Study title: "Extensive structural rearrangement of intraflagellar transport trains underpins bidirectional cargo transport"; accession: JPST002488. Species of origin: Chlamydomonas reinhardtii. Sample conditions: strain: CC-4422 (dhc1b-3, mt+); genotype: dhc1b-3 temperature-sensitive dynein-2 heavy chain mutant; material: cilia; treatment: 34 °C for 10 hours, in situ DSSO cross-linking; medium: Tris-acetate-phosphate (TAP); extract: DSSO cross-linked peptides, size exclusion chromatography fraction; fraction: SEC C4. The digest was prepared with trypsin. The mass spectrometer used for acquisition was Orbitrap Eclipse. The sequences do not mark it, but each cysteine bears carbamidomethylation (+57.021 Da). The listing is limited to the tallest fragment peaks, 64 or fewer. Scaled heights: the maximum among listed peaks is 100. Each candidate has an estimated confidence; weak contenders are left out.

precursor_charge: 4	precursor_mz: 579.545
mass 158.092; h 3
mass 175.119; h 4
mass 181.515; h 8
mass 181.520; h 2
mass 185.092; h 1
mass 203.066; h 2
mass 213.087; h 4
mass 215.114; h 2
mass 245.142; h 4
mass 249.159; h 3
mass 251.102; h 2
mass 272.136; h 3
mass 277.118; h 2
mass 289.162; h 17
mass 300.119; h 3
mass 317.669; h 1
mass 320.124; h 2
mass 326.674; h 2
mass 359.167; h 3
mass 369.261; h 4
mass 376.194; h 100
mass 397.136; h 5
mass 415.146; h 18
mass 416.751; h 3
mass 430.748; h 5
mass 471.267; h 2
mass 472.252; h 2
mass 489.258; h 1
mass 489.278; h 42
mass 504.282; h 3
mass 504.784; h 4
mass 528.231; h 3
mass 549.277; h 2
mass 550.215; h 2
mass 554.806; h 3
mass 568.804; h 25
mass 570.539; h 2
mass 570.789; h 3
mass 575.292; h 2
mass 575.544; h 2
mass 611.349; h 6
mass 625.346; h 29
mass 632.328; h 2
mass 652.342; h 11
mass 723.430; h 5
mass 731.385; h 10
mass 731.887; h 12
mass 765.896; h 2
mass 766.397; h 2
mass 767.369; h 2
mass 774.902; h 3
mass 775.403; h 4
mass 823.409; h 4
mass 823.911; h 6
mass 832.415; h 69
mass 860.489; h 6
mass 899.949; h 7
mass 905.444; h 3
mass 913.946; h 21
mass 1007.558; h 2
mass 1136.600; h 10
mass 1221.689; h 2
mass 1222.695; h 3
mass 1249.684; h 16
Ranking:
#1 VLRPWAHFELPDSDYLSGGR (99%)
Calculated mass: 2314.1495 Da
Matched intensity: 89%
Cleavages seen: 13 of 19
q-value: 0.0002
From protein: Uncharacterized protein (CHLRE_01g025400v5, A0A2K3E6E5)
Organism: Chlamydomonas reinhardtii
What each peak is: 158.09 -> y1-NH3, 175.12 -> y1, 185.09 -> PD-CO internal, 203.07 -> DS internal, 213.09 -> PD internal, 215.11 -> y2-NH3, 245.14 -> y5++, 272.14 -> y3-NH3, 277.12 -> FE internal, 289.16 -> y3, 300.12 -> PDS internal, 317.67 -> y6-H2O++, 326.67 -> y6++, 359.17 -> y4-NH3, 369.26 -> b3, 376.19 -> y4, 415.15 -> PDSD internal, 430.75 -> b7++, 471.27 -> y5-H2O, 472.25 -> y5-NH3, 489.28 -> y5, 504.28 -> b8++, 504.78 -> b8++ isotope, 568.80 -> b9++, 575.29 -> prec-NH3++++, 575.54 -> prec-NH3++++ isotope, 625.35 -> b10++, 652.34 -> y6, 723.43 -> b6, 731.39 -> b12++, 731.89 -> b12++ isotope, 765.90 -> b13-H2O++, 766.40 -> b13-H2O++ isotope, 767.37 -> y7, 774.90 -> b13++, 775.40 -> b13++ isotope, 823.41 -> b14-H2O++, 823.91 -> b14-H2O++ isotope, 832.42 -> b14++, 860.49 -> b7, 913.95 -> b15++, 1007.56 -> b8, 1136.60 -> b9, 1221.69 -> a10, 1222.70 -> a10 isotope, 1249.68 -> b10